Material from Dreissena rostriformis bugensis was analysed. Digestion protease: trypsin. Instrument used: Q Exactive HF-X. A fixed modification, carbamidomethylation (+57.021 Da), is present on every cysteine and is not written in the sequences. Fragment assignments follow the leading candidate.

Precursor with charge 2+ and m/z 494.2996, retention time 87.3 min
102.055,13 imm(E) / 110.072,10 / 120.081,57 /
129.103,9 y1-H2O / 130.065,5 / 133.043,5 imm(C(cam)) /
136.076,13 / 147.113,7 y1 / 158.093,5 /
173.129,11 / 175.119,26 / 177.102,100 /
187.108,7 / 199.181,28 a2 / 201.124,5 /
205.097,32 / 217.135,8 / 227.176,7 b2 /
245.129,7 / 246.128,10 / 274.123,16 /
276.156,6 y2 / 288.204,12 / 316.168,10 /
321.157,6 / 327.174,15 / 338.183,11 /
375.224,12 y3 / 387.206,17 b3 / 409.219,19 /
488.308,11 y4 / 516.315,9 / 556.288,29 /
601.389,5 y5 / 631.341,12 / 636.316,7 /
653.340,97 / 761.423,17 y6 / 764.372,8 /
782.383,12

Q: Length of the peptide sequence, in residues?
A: It has 8 residues.

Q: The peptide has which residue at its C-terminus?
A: K, that is, lysine.

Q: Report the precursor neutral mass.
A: That works out to 986.585 Da: (m/z − 1.00728) × 2.

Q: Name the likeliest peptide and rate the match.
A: LLCIIVEK - very high